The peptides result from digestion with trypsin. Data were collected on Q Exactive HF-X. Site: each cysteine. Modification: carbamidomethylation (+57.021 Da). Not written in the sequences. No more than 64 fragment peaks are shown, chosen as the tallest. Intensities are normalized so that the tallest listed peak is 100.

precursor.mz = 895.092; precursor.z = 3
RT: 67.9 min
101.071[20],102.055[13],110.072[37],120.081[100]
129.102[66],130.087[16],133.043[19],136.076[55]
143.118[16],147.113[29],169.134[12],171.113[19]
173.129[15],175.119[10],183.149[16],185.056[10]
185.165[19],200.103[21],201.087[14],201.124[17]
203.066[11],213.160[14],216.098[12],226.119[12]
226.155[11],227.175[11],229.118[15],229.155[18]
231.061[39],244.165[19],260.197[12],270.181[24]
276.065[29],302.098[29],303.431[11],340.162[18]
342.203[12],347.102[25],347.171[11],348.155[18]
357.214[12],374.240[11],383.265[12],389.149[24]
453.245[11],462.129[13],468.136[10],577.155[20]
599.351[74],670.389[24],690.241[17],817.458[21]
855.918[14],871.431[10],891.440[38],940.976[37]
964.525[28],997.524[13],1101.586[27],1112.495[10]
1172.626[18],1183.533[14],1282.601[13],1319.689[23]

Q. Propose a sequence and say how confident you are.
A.
1. DDACDLLVANNYFAHFFAPQNLK	near certain

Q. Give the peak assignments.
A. 147.113 is y1, 260.197 is y2, 374.240 is y3, 599.351 is y5, 670.389 is y6, 817.458 is y7, 964.525 is y8, 1101.586 is y9, 1172.626 is y10, 1319.689 is y11, 855.918 is y14^2, 891.440 is y15^2, 940.976 is y16^2, 997.524 is y17^2, 231.061 is b2, 302.098 is b3, 462.129 is b4, 577.155 is b5, 690.241 is b6, 129.102 is y1-18, 130.087 is y1-17, 357.214 is y3-17, 203.066 is a2, 143.118 is int VA-28, 171.113 is int VA, 185.165 is int LV-28, 201.124 is int DL-28, 213.160 is int LV, 226.119 is int PQ, 227.175 is int LL, 229.118 is int DL, 276.065 is int CD, 340.162 is int PQN, 342.203 is int DLL, 347.102 is int DAC, 389.149 is int CDL, 453.245 is int PQNL, 101.071 is Imm-Q, 110.072 is Imm-H, 120.081 is Imm-F, 133.043 is Imm-C(cam), 136.076 is Imm-Y

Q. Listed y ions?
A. y1, y2, y3, y5, y6, y7, y8, y9, y10, y11, y14, y15, y16 and y17.

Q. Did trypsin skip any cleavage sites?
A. No, none.

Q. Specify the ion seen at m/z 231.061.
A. m/z 231.061 is b2: the first 2 residues (DD), charge 1+.

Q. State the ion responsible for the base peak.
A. m/z 120.081 = Imm-F; the immonium ion of phenylalanine.